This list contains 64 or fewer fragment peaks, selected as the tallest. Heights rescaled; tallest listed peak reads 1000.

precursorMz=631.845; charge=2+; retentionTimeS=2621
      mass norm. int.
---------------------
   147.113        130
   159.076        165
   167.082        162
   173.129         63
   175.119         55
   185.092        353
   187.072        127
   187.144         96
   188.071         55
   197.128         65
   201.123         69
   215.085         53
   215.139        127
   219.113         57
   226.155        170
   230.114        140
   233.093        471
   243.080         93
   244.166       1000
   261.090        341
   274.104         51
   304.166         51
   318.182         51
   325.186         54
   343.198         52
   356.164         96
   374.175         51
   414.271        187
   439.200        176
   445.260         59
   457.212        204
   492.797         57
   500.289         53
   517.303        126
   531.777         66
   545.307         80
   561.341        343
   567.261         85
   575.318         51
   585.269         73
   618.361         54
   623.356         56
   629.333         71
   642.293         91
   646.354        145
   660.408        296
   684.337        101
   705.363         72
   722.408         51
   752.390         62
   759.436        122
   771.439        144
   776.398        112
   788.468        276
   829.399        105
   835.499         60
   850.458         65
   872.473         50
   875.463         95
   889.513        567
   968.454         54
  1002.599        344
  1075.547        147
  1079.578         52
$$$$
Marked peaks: 147.11 is y1 +K, 244.17 is y2 +P, 414.27 is y4 +GI, 561.34 is y5 +F, 660.41 is y6 +V, 788.47 is y7 +Q, 889.51 is y8 +T, 445.26 is y8++, 1002.60 is y9 +L, 261.09 is b2 +EM, 374.18 is b3 +L, 226.16 is y2-H2O, 771.44 is y7-NH3, 492.80 is y9-H2O++, 243.08 is b2-H2O, 356.16 is b3-H2O, 457.21 is b4-H2O, 585.27 is b5-H2O, 684.34 is b6-H2O, 233.09 is a2, 187.14 is int. LT-CO, 197.13 is int. LT-H2O, 215.14 is int. LT, 230.11 is int. TQ, 304.17 is int. VFG, 318.18 is int. FGI, 325.19 is int. LTQ-H2O, 343.20 is int. LTQ
Candidate sequences:
1) EMLTQVFGIPK 99%
Formula: C58H95N13O16S; Share of listed intensity explained: 63%; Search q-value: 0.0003; Residues whose order the peaks leave open: E1-M2, G8-I9

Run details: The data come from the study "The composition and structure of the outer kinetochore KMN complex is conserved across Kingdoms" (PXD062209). This one is from Arabidopsis thaliana. Conditions of this sample: material: cell suspension culture; extract: GSrhino affinity purification, on-bead digest. Proteolytic enzyme: trypsin. Data were collected on Q Exactive.